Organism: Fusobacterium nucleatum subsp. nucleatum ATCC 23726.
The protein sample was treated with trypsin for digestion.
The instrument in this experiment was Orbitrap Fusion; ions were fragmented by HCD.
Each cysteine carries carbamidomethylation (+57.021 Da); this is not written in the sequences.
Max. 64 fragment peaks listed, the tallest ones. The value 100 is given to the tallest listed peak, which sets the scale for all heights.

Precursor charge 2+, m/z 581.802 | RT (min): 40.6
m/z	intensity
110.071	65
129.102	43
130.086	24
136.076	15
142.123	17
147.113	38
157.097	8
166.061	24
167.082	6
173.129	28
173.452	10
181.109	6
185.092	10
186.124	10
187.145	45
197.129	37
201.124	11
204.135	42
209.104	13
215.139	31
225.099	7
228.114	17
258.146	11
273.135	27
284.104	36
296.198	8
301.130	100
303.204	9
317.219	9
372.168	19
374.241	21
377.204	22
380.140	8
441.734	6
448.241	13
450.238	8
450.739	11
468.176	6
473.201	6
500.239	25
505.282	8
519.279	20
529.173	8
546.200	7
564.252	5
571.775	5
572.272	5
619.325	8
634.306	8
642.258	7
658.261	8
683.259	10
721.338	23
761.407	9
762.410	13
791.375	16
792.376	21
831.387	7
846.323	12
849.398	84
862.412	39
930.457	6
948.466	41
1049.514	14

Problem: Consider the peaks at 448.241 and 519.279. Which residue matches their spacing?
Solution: A gap of 71.038 fits alanine (A), residue mass 71.037.

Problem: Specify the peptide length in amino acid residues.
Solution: The peptide has 12 residues.

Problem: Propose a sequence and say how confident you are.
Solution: {"ITVGASDAATEK": "almost certain"}

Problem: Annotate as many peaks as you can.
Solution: y9+ at 849.398, a2+ at 187.145, y1-H2O+ at 129.102, y10+ at 948.466, y1+ at 147.113, b2-H2O+ at 197.129, b2+ at 215.139, y1-NH3+ at 130.086, y7+ at 721.338, y3+ at 377.204, y8+ at 792.376, y5+ at 519.279, y11+ at 1049.514, y4+ at 448.241, y2-H2O+ at 258.146, y6+ at 634.306, b3-H2O+ at 296.198, y9-H2O+ at 831.387, y10-H2O+ at 930.457

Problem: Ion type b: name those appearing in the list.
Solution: b2.

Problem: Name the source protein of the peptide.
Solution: Fusobacterium outer membrane protein family (HMPREF0397_1154, D5RD69), residues 1273 to 1284.